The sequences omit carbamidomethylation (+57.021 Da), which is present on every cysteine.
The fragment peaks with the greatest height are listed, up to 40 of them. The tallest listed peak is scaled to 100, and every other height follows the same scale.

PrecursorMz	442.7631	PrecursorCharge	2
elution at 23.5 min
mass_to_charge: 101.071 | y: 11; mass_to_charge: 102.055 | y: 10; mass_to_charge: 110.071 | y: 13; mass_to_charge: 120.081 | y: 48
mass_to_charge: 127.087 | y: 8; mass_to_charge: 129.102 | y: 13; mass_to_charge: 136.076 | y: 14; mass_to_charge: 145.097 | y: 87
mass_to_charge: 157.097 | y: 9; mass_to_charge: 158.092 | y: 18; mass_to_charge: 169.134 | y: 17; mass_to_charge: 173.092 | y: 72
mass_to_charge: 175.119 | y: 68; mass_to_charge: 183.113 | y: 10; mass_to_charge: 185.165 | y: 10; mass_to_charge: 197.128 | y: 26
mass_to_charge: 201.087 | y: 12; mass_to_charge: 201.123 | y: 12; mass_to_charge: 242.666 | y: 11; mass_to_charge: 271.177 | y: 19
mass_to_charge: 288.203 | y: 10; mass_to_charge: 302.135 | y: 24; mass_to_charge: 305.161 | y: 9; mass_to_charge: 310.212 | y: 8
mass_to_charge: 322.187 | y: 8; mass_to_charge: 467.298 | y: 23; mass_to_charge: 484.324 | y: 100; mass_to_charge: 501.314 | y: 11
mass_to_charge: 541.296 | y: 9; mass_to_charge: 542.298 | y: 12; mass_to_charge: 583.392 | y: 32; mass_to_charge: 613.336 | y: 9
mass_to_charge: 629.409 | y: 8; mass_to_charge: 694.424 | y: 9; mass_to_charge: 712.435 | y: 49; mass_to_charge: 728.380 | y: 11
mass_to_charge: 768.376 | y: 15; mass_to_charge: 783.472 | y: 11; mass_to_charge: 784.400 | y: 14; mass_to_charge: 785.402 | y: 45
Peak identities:
102.06  imm(E)
145.10  a(2)
158.09  y(1)-17
169.13  VP-28 internal
173.09  b(2)
175.12  y(1)
197.13  VP internal
201.09  AE internal
242.67  y(4)^2
271.18  y(2)-17
288.20  y(2)
302.14  b(3)
310.21  PVL internal
467.30  y(4)-17
484.32  y(4)
583.39  y(5)
694.42  y(6)-18
712.44  y(6)
783.47  y(7)
Proposed sequence: TAEVPVLR
Confidence in the match: confident
Share of listed intensity explained: 67% | Source protein: Sulfite oxidase (O3P69_018271, A0AAW0TIW0) | Residues: 485-492 | Neutral mass: 883.512 Da

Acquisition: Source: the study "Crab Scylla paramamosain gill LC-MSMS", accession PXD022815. The sample was prepared from Scylla paramamosain. Gill proteins extracted with 8 M urea and sonication, cleaned up, separated by SDS-PAGE in five fractions, in-gel trypsin digestion, fractions pooled; C18 nanoLC with 194 min gradient on Orbitrap Fusion Lumos, DDA HCD; MaxQuant LFQ. Digestion: trypsin. Fragmentation: HCD; instrument: Orbitrap Fusion Lumos.